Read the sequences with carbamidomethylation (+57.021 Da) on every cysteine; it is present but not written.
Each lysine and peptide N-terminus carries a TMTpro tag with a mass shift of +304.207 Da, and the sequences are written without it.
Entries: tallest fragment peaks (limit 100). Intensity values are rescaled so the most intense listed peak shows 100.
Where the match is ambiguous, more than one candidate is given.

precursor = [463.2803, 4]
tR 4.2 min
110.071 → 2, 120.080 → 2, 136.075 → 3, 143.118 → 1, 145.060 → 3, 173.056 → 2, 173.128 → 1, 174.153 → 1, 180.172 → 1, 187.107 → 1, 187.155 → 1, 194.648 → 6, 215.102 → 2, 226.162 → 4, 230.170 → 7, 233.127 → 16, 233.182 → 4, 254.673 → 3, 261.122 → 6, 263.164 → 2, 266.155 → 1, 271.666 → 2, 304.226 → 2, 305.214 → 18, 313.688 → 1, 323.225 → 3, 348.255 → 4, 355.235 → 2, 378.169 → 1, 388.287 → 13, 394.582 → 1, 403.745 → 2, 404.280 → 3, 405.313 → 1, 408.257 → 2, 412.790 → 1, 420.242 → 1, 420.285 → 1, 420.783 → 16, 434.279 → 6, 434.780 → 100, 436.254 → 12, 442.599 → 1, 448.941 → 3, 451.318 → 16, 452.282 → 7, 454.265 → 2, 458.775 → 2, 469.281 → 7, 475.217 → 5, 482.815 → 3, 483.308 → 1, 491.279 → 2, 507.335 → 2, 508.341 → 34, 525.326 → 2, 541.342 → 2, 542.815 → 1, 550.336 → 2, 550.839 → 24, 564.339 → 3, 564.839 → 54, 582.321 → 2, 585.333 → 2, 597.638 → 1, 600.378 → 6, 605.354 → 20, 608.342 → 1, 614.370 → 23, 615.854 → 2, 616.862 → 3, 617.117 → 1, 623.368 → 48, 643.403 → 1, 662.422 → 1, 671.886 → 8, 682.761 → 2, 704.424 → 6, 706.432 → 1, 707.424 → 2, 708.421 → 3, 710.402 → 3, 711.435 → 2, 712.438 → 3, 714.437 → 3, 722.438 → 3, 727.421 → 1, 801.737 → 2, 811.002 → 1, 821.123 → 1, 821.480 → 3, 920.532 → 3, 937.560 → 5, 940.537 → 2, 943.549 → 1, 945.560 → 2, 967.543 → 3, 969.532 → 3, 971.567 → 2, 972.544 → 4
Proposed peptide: MKPYVDGK
Estimated confidence: firm, 99%
Mods: only the fixed ones
Formula: C66[13C]21H143N13[15N]6O21S
Mass error: -1.7 ppm
Intensity explained: 64%
From protein: Spectrin alpha chain, non-erythrocytic 1 (SPTAN1, Q13813)
Protein's organism: Homo sapiens
Measured neutral mass: 1849.092 Da
Order taken from the database: none
Explained peaks:
451.318  y1
226.162  y1 2+
508.341  y2
254.673  y2 2+
623.368  y3
722.438  y4
436.254  b1
434.780  b2 2+
483.308  b3 2+
564.839  b4 2+
614.370  b5 2+
671.886  b6 2+
605.354  y3-H2O
704.424  y4-H2O
408.257  a1
458.775  precursor-H2O 4+
145.060  DG-CO internal
173.056  DG internal
187.107  VD-CO internal
215.102  VD internal
233.127  PY-CO internal
261.122  PY internal
475.217  PYVD internal
136.075  imm(Y)
305.214  whole tag

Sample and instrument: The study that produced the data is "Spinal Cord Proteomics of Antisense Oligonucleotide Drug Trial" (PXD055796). The specimen is from Homo sapiens. Proteins were cut into peptides with trypsin. Which instrument and fragmentation? Orbitrap Astral and HCD.